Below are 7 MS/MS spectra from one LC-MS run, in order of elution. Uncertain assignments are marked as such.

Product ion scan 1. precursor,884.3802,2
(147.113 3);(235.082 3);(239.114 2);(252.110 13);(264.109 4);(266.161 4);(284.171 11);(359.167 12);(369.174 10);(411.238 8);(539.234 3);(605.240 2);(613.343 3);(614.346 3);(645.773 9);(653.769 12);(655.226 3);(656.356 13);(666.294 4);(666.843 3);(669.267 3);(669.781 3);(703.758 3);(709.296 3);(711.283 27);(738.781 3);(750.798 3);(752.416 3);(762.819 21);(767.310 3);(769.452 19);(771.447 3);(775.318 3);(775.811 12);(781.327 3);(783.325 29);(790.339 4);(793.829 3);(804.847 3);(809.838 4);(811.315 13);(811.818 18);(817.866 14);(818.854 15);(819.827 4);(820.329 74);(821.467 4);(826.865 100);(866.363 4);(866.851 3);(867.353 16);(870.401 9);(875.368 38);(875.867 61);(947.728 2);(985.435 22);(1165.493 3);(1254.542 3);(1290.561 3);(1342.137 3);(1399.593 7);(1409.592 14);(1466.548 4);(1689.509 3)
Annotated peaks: {"y16++": 826.865, "p-NH3++": 875.867, "p-H2O++": 875.368, "y7": 783.325, "b10": 985.435, "b16++ isotope": 811.818, "y16-H2O++": 817.866, "y14": 1409.592, "b16++": 811.315, "b15++": 775.811, "b3": 359.167, "y3": 369.174, "b9": 870.401, "b14": 1399.593, "y1": 147.113}
Sequences that fit:
* DSRPSQAAGDNQGDEAK, carrying a sodium ion in place of a proton (+21.982 Da) at an undetermined site (about even, 40%)
* something else (about even, 60%)

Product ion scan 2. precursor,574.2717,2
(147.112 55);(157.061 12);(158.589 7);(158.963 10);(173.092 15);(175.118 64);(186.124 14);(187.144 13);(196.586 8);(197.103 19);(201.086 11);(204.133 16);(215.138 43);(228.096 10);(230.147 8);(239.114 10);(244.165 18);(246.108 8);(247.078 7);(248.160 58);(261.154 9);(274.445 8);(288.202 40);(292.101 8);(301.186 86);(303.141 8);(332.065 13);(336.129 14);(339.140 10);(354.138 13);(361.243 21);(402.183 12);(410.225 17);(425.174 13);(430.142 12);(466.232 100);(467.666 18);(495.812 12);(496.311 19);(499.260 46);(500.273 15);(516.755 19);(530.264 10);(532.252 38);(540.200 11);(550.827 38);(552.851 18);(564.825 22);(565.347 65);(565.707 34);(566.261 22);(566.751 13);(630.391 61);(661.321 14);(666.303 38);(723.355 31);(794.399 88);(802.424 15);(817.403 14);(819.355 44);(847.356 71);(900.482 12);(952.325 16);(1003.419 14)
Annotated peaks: {"y9++": 466.232, "y8": 794.399, "y3": 301.186, "b8": 847.356, "y1": 147.112, "a8": 819.355, "y7": 723.355, "y10++": 516.755, "y2": 204.133, "b3-H2O": 336.129, "y2-H2O": 186.124, "b3": 354.138, "b4": 425.174}
Sequences that fit:
* DTHADTALPGK + a sodium ion in place of a proton (+21.982 Da) (site open) (highly likely, 90%)

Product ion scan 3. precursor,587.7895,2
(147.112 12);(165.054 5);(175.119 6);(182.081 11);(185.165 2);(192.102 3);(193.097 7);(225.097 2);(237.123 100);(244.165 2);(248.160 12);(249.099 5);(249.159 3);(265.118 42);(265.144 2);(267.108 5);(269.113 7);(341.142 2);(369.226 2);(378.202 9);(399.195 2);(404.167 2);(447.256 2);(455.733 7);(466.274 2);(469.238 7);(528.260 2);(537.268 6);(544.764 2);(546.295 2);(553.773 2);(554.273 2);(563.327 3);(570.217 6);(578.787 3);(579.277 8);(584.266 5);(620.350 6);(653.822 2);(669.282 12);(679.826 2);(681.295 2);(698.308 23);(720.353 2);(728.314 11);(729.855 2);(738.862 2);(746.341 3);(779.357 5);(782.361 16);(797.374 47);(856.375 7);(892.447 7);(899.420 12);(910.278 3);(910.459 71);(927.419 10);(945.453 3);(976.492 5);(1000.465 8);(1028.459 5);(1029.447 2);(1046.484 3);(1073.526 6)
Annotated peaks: {"a2": 237.123, "y8": 910.459, "y7": 797.374, "b2": 265.118, "y6": 698.308, "a8": 899.420, "y2": 248.160, "y1": 147.112, "b6": 728.314, "b8": 927.419, "b3": 378.202, "a9": 1000.465, "p-NH3++": 579.277, "y8-H2O": 892.447, "y8++": 455.733, "b7": 856.375, "y9": 1073.526, "y9++": 537.268, "y7-H2O": 779.357, "y5": 584.266, "b9": 1028.459, "p-H2O++": 578.787, "y4": 447.256, "y6-NH3++": 341.142, "y7++": 399.195, "y9-H2O++": 528.260}
Sequences that fit:
* TYLVNDQATK + a sodium ion in place of a proton (+21.982 Da) (site open) (highly likely, 90%)

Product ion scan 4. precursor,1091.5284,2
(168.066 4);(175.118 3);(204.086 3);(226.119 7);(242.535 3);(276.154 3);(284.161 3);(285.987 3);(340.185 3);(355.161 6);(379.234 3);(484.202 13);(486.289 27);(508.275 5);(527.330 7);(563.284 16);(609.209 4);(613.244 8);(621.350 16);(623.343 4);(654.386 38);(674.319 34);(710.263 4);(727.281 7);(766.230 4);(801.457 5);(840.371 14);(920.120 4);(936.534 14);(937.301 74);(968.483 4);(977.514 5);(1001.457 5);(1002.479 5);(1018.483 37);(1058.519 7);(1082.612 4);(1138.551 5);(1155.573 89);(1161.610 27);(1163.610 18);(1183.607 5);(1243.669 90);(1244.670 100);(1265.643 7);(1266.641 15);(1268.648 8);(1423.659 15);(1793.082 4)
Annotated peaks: {"y11": 1155.573, "y6": 674.319, "y12": 1268.648, "y10": 1058.519, "y11-NH3": 1138.551, "y1": 175.118, "b3": 284.161}
Sequences that fit:
* SVPQEEENLPPSSLPSNNSR picked at isotope +1 (more likely than not, 75%)
* something else (less likely, 25%)

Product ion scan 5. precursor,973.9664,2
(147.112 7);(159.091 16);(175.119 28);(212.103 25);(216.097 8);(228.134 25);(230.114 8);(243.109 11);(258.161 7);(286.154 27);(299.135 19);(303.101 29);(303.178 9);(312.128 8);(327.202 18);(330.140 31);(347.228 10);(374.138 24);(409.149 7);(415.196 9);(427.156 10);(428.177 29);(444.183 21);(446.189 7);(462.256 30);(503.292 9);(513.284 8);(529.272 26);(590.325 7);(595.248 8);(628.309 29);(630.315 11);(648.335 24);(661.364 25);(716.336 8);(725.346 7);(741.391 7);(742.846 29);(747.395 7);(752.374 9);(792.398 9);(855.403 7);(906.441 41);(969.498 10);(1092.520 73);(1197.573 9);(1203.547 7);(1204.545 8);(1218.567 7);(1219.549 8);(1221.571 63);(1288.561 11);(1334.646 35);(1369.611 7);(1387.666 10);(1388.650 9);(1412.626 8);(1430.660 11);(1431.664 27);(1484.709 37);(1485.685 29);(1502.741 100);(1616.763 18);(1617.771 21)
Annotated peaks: {"y13": 1502.741, "y9": 1092.520, "y10": 1221.571, "y8": 906.441, "y13-H2O": 1484.709, "y11": 1334.646, "b3": 330.140, "y1": 175.119, "y2-NH3": 286.154, "internal NP": 212.103, "y6": 661.364, "b4": 444.183, "y14 isotope": 1617.771, "y14": 1616.763, "immonium W": 159.091, "internal QN": 243.109, "b4-NH3": 427.156, "y12-H2O": 1387.666, "y7": 792.398, "y2": 303.178, "y12-NH3": 1388.650, "y4": 503.292, "y10-NH3": 1204.545, "b3-H2O": 312.128, "b6-NH3": 595.248, "internal SQ": 216.097, "y10-H2O": 1203.547, "y5": 590.325, "b7": 725.346}
Sequences that fit:
* NSQNPALEWNMASSIQR picked at isotope +1 (almost certain, 99%)
Order taken from the database: N1-Q3, P5-A6, S14-I15

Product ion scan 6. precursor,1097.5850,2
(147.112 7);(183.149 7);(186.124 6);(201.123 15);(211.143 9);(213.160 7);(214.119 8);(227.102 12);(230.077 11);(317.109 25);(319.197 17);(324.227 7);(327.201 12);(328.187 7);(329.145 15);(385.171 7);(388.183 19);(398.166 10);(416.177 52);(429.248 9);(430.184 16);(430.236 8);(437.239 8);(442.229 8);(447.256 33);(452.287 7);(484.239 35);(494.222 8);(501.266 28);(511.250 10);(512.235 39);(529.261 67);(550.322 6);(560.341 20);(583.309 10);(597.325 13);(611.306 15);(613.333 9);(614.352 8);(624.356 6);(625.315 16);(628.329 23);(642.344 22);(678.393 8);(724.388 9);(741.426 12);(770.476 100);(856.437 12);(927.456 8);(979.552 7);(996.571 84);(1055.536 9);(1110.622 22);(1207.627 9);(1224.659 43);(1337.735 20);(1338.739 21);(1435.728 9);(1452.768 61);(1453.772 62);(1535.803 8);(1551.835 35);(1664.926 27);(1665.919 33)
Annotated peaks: {"y7": 770.476, "y9": 996.571, "b5": 529.261, "y13 isotope": 1453.772, "y13": 1452.768, "internal SDNV": 416.177, "y11": 1224.659, "b5-NH3": 512.235, "y14": 1551.835, "y15 isotope": 1665.919, "y4": 447.256, "a5": 501.266, "y15": 1664.926, "internal SDN": 317.109, "b6": 642.344, "y10": 1110.622, "y12 isotope": 1338.739, "y12": 1337.735, "y5": 560.341, "y3": 319.197, "b6-NH3": 625.315, "internal DNV": 329.145, "b2": 201.123, "internal NVL": 327.201, "internal PE": 227.102, "b8": 856.437, "internal DN": 230.077, "b5-H2O": 511.250, "internal PL": 211.143, "y13-NH3": 1435.728, "y4-H2O": 429.248, "b7-NH3": 724.388, "y11-NH3": 1207.627, "internal NV": 214.119, "a6": 614.352, "internal DNVL": 442.229, "internal PEPL": 437.239, "y1": 147.112, "internal VL": 213.160, "internal PLIQ": 452.287, "internal LVD": 328.187, "internal PL-CO": 183.149, "y9-NH3": 979.552, "internal PLI": 324.227, "internal PEPLI": 550.322, "internal NV-CO": 186.124}
Sequences that fit:
* ISDNVLVDINNPEPLIQTAK picked at isotope +1 (highly likely, 90%)
Order taken from the database: I1-S2, D3-V5, P12-E13, P14-L15, T18-A19

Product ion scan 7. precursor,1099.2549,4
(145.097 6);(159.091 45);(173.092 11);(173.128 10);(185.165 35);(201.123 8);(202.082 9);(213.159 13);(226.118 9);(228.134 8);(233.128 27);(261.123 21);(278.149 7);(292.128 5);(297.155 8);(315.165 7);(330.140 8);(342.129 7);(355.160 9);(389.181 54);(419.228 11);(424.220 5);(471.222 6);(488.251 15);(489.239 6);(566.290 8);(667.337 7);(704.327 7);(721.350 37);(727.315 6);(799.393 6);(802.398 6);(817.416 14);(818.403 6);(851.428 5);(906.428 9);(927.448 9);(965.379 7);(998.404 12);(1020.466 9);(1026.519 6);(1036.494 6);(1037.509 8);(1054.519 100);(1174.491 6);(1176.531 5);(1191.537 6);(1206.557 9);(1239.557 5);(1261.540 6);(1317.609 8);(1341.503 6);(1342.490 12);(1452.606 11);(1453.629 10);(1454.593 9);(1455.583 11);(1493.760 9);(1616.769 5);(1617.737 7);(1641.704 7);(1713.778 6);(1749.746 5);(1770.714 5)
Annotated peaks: {"immonium W": 159.091, "y6": 721.350, "y10": 1206.557, "y8": 906.428, "y9": 1020.466, "b12-H2O": 1317.609, "b10++": 566.290, "y6-NH3": 704.327, "b18-H2O++": 1036.494, "y3": 424.220}
Sequences that fit:
* EQ(+0.98)MAKDKVSLTCMITDFFPEDITVEWQWNGQPAENYK picked at isotope +1 (about even, 55%)
* something else (about even, 45%)

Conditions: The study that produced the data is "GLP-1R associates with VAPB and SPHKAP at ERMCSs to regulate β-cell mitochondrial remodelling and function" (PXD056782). The sample was prepared from Rattus norvegicus. The study asks how the activated GLP-1 receptor in pancreatic beta cells links to mitochondrial remodelling. Anti-FLAG co-immunoprecipitates from rat INS-1 832/3 cells stably expressing SNAP/FLAG-tagged human GLP-1R were analysed by label-free LC-MS/MS to define receptor interactors under vehicle versus brief agonist stimulation. Sample conditions: material: beta cell line (insulinoma cells); extract: anti-FLAG co-immunoprecipitate, on-bead tryptic digest. Enzyme used for proteolysis: trypsin. Instrument used: Q Exactive. Fragmentation used: HCD.